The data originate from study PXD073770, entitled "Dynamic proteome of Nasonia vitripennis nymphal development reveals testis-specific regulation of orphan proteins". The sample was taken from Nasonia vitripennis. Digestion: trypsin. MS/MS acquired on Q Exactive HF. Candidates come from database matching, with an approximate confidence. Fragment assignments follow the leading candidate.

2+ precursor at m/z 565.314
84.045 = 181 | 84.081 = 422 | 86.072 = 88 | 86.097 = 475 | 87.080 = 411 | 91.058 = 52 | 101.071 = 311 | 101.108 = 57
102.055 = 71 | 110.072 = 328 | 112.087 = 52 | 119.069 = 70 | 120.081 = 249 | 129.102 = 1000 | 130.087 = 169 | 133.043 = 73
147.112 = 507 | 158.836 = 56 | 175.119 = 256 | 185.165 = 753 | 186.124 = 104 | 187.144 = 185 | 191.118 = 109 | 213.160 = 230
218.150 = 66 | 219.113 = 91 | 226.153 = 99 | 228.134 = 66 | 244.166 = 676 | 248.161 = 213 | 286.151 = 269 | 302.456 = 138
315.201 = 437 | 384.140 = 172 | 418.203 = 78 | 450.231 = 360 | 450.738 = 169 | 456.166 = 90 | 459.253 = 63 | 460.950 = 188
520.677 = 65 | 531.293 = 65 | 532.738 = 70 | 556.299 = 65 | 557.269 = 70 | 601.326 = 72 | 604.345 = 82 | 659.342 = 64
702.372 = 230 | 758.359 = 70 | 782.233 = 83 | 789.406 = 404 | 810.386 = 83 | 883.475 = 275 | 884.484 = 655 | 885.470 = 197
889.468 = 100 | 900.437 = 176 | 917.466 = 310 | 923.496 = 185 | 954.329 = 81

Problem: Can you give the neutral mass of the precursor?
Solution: 1128.613 Da. Working: subtract the proton mass 1.00728 from the m/z, then multiply by 2.

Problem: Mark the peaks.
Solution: 147.112 y1+ +K, 218.150 y2+ +A, 315.201 y3+ +P, 601.326 y6+ +SAQ, 702.372 y7+ +T, 789.406 y8+ +S, 917.466 y9+ +Q, 213.160 b2+ +LV, 129.102 y1-H2O+, 130.087 y1-NH3+, 900.437 y9-NH3+, 450.231 y9-H2O++, 185.165 a2+, 556.299 parent-H2O++, 84.045 Imm-Q-NH3, 84.081 Imm-K-NH3, 86.097 Imm-L/I, 101.071 Imm-Q, 101.108 Imm-K

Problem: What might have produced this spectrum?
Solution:
1) LVQSTSAQPAK	very high

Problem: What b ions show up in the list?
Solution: b2.

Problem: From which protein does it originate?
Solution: CRC domain-containing protein (100123709, A0A7M7LRN9), residues 321 to 331.